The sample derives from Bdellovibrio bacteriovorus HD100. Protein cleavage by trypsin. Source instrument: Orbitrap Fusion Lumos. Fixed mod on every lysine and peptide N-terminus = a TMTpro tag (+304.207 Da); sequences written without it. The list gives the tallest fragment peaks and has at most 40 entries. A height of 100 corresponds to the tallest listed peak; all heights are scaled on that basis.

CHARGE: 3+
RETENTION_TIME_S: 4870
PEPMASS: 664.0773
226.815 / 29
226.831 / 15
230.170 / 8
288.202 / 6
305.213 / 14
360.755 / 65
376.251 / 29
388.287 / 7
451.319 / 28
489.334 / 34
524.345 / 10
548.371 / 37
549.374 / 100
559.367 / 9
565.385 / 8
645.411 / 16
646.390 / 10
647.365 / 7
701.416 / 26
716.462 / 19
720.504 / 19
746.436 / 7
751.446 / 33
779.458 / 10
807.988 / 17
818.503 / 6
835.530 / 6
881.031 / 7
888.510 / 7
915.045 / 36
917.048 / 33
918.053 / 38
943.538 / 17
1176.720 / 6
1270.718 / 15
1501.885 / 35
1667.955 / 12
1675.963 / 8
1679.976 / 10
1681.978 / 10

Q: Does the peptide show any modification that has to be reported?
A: None to report.

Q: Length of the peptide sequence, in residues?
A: The peptide is 12 residues long.

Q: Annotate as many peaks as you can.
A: 305.213 [intact tag], 360.755 [y3^2], 376.251 [b1], 451.319 [y1], 489.334 [b2], 524.345 [y6^2], 645.411 [y8^2], 701.416 [b4], 720.504 [y3], 751.446 [y10^2], 807.988 [y11^2], 818.503 [y4-NH3], 835.530 [y4], 943.538 [b6], 1176.720 [y7], 1270.718 [b9], 1501.885 [y10]

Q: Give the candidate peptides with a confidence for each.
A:
- ALPDIEVIDLRK 0.99

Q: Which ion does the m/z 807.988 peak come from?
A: m/z 807.988 is labelled y11^2, which refers to the last 11 residues (LPDIEVIDLRK), charge 2+.

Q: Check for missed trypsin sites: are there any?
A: Missed cleavages: 1; C-terminal to R11.

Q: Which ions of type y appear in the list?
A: y1, y3, y4, y6, y7, y8, y10 and y11.